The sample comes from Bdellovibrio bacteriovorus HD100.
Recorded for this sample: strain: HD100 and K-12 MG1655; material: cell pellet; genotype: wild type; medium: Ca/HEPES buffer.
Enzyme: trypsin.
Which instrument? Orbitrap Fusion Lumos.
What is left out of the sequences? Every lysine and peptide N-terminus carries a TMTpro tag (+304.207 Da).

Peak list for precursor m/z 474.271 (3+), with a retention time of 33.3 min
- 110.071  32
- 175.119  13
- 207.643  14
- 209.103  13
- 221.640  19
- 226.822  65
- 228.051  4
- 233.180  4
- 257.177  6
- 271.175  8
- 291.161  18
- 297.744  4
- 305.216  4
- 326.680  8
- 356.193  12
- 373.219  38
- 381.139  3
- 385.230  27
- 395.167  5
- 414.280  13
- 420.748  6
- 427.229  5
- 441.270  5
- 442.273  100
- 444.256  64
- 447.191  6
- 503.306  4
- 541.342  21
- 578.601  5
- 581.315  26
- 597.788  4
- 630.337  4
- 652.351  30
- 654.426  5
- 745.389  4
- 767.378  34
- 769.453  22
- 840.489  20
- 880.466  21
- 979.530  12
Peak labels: 110.071 immonium H; 175.119 y1; 209.103 internal AH; 221.640 b1 2+; 271.175 b2 2+; 291.161 y5 2+; 305.216 intact tag; 326.680 y6 2+; 356.193 y3-NH3; 373.219 y3; 385.230 b4 2+; 395.167 internal DAHA; 414.280 a1; 420.748 b5 2+; 427.229 y4-NH3; 442.273 b1; 444.256 y4; 541.342 b2; 581.315 y5; 652.351 y6; 654.426 b3; 767.378 y7; 769.453 b4; 840.489 b5; 880.466 y8; 979.530 y9
Suggested sequence: HVLDAHAPTR
Conf.: 0.99
Modifications: only the fixed ones | Molecular formula: C56[13C]7H102N18[15N]2O17 | Matched intensity: 82% | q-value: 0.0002 | Species: Bdellovibrio bacteriovorus | Observed mass: 1419.791 Da | Order not fixed by the main ion series: P8-T9